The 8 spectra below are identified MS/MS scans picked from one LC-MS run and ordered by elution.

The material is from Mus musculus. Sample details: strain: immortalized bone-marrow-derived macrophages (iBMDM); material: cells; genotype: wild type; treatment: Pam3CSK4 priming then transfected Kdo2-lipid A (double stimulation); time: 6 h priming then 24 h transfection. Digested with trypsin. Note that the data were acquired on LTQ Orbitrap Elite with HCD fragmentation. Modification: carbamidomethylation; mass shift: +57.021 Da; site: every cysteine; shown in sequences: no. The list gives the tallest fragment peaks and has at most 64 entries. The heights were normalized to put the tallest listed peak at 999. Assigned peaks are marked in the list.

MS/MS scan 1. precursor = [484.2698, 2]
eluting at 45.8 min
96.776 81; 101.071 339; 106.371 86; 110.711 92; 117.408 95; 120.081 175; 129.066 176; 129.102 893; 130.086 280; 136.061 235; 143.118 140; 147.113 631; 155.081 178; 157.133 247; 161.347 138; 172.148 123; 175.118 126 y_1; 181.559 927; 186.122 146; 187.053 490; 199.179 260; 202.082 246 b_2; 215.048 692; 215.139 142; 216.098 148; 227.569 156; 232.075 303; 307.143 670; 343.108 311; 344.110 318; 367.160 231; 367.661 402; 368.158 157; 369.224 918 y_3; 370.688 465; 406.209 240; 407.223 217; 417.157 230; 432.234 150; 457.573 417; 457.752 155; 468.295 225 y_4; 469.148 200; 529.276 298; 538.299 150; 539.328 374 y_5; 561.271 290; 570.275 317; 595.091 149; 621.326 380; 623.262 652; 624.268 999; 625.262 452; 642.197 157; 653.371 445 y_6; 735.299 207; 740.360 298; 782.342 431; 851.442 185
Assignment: NSLNAVPPR (fairly high, 90%)
Formula: C41H70N14O13 | Precursor mass error: +0.4 ppm | Measured neutral mass: 966.525 Da | Residues whose order the peaks leave open: N1-S2

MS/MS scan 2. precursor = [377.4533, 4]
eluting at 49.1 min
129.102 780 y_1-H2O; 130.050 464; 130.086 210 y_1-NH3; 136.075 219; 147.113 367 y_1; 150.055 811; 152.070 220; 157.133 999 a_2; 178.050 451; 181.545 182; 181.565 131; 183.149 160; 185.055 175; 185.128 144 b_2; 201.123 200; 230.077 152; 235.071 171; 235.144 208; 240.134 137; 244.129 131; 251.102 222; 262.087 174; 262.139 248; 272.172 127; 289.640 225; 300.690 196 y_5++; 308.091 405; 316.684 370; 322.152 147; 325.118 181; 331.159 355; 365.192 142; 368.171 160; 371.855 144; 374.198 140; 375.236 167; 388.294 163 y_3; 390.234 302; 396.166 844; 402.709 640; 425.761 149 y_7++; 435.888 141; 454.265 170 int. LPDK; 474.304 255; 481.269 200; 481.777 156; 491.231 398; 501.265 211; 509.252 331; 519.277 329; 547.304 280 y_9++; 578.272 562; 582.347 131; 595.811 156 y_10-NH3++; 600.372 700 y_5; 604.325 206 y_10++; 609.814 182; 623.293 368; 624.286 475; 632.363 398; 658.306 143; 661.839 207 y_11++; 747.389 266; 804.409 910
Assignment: ALDNDQHLPDKLK (high, 99%)
Formula: C65H107N19O22 | Precursor mass error: +0.2 ppm | Measured neutral mass: 1505.784 Da | Residues whose order the peaks leave open: A1-L2, D5-Q6, H7-L8, P9-D10, K11-L12

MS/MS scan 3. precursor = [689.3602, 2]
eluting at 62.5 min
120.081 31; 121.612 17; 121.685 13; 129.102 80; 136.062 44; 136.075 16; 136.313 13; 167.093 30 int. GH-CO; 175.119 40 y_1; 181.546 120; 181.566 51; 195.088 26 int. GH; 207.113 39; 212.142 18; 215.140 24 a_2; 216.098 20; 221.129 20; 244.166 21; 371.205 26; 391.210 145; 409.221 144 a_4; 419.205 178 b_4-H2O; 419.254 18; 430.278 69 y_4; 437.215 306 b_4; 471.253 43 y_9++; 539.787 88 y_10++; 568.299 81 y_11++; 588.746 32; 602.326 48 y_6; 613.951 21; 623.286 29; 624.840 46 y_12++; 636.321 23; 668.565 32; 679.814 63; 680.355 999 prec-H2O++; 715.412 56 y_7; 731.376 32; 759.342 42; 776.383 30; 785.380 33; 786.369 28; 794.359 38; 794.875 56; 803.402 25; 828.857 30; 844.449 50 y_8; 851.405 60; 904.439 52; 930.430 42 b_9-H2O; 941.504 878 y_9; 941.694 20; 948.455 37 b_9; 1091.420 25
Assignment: ELGHPEIGDAIAR (high, 99%)
Formula: C59H96N18O20 | Precursor mass error: +0.7 ppm | Measured neutral mass: 1376.706 Da | Residues whose order the peaks leave open: G8-D9, A10-A12

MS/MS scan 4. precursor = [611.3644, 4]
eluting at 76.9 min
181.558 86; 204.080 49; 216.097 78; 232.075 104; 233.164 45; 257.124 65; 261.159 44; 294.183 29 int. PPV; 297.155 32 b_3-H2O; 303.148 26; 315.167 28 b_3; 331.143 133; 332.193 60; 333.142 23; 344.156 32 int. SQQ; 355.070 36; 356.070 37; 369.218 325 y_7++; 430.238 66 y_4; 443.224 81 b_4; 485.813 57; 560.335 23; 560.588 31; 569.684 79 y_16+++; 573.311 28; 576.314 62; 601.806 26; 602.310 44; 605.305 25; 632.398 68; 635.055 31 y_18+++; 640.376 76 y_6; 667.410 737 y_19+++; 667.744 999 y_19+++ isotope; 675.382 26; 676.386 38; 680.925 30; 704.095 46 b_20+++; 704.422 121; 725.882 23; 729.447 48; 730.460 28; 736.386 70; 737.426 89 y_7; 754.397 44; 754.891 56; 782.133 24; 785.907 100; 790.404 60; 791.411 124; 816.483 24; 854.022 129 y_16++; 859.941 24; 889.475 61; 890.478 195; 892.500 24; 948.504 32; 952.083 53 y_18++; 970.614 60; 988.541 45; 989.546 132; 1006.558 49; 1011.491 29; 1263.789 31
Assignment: VSQQPPVPPLRPKPALPPLPTGR (fairly high, 90%)
Formula: C113H188N32O28 | Precursor mass error: +0.6 ppm | Measured neutral mass: 2441.428 Da | Residues whose order the peaks leave open: V1-Q3, P6-V7, P8-L16, P18-L19, T21-R23
Another precursor seems to contribute: CAVVDVPFGGAK, charge 2, m/z 610.31; its peaks: 232.075 = b_2, 331.143 = b_3, 332.193 = y_4, 576.314 = y_6, 675.382 = y_7, 790.404 = y_8, 889.475 = y_9, 988.541 = y_10

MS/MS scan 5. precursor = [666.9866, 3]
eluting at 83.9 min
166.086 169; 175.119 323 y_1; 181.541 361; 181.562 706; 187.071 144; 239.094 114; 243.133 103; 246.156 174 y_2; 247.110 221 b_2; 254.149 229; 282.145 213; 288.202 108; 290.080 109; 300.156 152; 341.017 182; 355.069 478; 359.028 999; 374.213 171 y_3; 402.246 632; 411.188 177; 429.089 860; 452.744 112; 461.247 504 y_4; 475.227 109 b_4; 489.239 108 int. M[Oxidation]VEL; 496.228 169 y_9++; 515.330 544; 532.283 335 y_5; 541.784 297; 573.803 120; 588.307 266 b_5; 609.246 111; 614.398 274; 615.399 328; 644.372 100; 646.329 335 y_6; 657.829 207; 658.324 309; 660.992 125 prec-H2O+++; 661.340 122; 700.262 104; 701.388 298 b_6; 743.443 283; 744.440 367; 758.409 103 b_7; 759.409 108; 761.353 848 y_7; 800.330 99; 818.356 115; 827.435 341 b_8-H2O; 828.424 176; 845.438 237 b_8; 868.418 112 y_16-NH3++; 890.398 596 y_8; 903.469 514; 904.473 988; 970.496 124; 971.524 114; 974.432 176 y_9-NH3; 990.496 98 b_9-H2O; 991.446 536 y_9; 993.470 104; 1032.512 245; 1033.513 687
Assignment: VM[Oxidation]VELLGSYTEDNASQAR (high, 99%)
Formula: C83H135N23O32S | Precursor mass error: +0.8 ppm | Measured neutral mass: 1997.938 Da | Residues whose order the peaks leave open: V1-M2, V3-E4
Another precursor seems to contribute: EGIECEVINLR, charge 2, m/z 666.33; its peaks: 187.071 = b_2, 288.202 = y_2, 300.156 = b_3, 402.246 = y_3, 515.330 = y_4, 614.398 = y_5, 743.443 = y_6, 903.469 = y_7, 1032.512 = y_8

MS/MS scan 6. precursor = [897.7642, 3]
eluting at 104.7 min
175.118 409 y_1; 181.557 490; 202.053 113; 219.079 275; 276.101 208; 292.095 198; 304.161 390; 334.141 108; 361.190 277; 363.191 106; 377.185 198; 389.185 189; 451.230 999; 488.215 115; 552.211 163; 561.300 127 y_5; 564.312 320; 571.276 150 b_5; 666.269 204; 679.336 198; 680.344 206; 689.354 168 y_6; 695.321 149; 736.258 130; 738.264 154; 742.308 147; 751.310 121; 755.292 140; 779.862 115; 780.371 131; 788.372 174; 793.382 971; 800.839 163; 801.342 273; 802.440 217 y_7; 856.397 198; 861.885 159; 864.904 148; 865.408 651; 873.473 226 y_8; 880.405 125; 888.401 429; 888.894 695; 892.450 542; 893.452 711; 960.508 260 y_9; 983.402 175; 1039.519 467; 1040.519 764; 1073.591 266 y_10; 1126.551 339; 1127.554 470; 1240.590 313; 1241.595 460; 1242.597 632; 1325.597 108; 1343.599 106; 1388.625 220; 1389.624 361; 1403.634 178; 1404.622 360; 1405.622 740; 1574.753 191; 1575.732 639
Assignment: QLAEEPM[Oxidation]DTDQGSTVLSAIQSEVAR (fairly high, 90%)
Formula: C110H183N31O45S | Precursor mass error: +0.1 ppm | Measured neutral mass: 2690.271 Da | Residues whose order the peaks leave open: Q1-E5, P6-V15, S21-A24

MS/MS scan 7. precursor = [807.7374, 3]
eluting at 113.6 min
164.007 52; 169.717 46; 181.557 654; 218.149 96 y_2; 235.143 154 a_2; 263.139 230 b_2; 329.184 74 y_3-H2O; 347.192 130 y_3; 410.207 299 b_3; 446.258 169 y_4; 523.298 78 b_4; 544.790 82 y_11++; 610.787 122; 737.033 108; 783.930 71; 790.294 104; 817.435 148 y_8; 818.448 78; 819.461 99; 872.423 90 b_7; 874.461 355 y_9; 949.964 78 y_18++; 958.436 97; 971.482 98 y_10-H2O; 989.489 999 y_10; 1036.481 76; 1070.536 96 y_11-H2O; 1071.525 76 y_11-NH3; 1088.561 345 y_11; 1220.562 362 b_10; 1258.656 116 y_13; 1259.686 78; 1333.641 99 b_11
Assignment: VYFIYEGYQGLVDGGSNIVEAK (high, 99%)
Formula: C112H165N25O35 | Precursor mass error: +0.2 ppm | Measured neutral mass: 2420.190 Da | Residues whose order the peaks leave open: V1-Y2, Y5-G7, Y8-Q9, G15-I18, A21-K22

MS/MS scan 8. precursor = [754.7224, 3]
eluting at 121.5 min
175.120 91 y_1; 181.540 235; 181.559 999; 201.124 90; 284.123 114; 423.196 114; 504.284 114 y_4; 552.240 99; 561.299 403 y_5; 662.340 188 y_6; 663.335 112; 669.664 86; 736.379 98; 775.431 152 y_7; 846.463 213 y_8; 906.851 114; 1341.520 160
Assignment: AGLSLQQAQEGWFALTGSELR (fairly high, 90%)
Formula: C100H156N28O32 | Precursor mass error: +0.6 ppm | Measured neutral mass: 2261.145 Da | Residues whose order the peaks leave open: A1-F13, S18-L20